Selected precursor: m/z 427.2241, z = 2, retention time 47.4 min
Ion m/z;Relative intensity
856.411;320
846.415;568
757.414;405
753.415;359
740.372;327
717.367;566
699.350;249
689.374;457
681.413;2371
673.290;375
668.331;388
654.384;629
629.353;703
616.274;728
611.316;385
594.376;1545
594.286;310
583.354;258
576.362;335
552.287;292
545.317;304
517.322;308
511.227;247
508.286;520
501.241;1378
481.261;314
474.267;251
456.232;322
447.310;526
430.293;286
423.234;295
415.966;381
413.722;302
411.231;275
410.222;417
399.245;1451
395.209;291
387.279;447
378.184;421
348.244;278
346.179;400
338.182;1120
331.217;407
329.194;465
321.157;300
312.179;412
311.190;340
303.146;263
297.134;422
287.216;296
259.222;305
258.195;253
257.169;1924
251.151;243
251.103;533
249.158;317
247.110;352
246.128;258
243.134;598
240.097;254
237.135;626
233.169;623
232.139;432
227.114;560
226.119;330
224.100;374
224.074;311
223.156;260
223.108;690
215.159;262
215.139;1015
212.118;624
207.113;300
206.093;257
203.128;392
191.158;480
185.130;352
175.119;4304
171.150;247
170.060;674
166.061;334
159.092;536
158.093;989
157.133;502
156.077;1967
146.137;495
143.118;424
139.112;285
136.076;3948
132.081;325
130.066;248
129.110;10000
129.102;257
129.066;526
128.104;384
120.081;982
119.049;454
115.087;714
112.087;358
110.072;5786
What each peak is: 110.072 is immonium H; 156.077 is y1; 215.139 is a2; 227.114 is y2; 243.134 is b2; 411.231 is y4; 611.316 is y6
Interpretation: LEAELAAH
Match confidence: 50%
Next best: another sequence or form (50%)

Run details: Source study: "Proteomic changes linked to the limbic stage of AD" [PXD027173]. Source species: Homo sapiens. Sample details: material: brain tissue, entorhinal cortex; clinical group: Alzheimer's disease (Braak stage III-IV); extract: NAS-d3 chemical acetylation, unenriched peptides (global proteome and acetylome). Digestion: trypsin. Instrument used: Q Exactive HF. Fragmentation used: HCD.